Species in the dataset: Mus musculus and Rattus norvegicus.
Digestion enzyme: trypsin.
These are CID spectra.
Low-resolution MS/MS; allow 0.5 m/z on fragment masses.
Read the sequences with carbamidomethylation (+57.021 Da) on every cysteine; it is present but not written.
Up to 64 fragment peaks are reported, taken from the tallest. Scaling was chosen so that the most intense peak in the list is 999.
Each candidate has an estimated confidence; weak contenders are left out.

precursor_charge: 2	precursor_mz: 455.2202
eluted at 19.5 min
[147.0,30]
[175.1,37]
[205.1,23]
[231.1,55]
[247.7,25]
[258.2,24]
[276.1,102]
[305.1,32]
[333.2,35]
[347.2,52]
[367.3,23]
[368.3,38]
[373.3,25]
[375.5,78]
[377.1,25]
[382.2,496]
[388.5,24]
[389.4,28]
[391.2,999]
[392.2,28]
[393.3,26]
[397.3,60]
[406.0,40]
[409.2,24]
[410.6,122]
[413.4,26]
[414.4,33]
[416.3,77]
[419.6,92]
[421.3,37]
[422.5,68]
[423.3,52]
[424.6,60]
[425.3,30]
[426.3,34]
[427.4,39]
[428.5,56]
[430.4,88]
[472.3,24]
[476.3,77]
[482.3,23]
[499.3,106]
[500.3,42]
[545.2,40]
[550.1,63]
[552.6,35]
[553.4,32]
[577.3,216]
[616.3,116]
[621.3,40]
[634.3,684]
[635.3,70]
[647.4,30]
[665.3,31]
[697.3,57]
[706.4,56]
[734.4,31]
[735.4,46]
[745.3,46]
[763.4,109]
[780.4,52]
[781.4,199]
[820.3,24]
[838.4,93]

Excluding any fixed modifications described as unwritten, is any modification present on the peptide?
None.

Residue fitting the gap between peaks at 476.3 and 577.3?
Gap: 101.0 | Match: threonine (T) | Residue mass: 101.0

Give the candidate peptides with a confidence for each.
AGFGTEAEK
Reliability: almost certain
Next best: none in contention

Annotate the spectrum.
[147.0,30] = y1
[175.1,37] = n/a
[205.1,23] = n/a
[231.1,55] = n/a
[247.7,25] = n/a
[258.2,24] = n/a
[276.1,102] = b3 or y2
[305.1,32] = a4
[333.2,35] = b4
[347.2,52] = y3
[367.3,23] = n/a
[368.3,38] = n/a
[373.3,25] = n/a
[375.5,78] = n/a
[377.1,25] = n/a
[382.2,496] = y7-H2O²⁺
[388.5,24] = n/a
[389.4,28] = n/a
[391.2,999] = y7²⁺
[392.2,28] = n/a
[393.3,26] = n/a
[397.3,60] = n/a
[406.0,40] = n/a
[409.2,24] = n/a
[410.6,122] = n/a
[413.4,26] = n/a
[414.4,33] = n/a
[416.3,77] = n/a
[419.6,92] = y8²⁺
[421.3,37] = n/a
[422.5,68] = n/a
[423.3,52] = n/a
[424.6,60] = n/a
[425.3,30] = n/a
[426.3,34] = n/a
[427.4,39] = n/a
[428.5,56] = n/a
[430.4,88] = n/a
[472.3,24] = n/a
[476.3,77] = y4
[482.3,23] = n/a
[499.3,106] = n/a
[500.3,42] = n/a
[545.2,40] = b6-H2O
[550.1,63] = n/a
[552.6,35] = n/a
[553.4,32] = n/a
[577.3,216] = y5
[616.3,116] = b7-H2O or y6-H2O
[621.3,40] = n/a
[634.3,684] = y6
[635.3,70] = y6 isotope
[647.4,30] = n/a
[665.3,31] = n/a
[697.3,57] = n/a
[706.4,56] = n/a
[734.4,31] = n/a
[735.4,46] = n/a
[745.3,46] = b8-H2O
[763.4,109] = b8 or y7-H2O
[780.4,52] = n/a
[781.4,199] = y7
[820.3,24] = n/a
[838.4,93] = y8

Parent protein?
Serine/threonine-protein kinase TAO2 (Taok2, Q6ZQ29, Mus musculus), residues 540 to 548; number of other genes with the same peptide: 1.

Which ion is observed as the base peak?
For m/z 391.2, the assignment is y7²⁺: the last 7 residues (FGTEAEK), charge 2+.

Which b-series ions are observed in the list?
b4.

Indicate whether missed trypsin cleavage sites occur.
Missed sites: 0.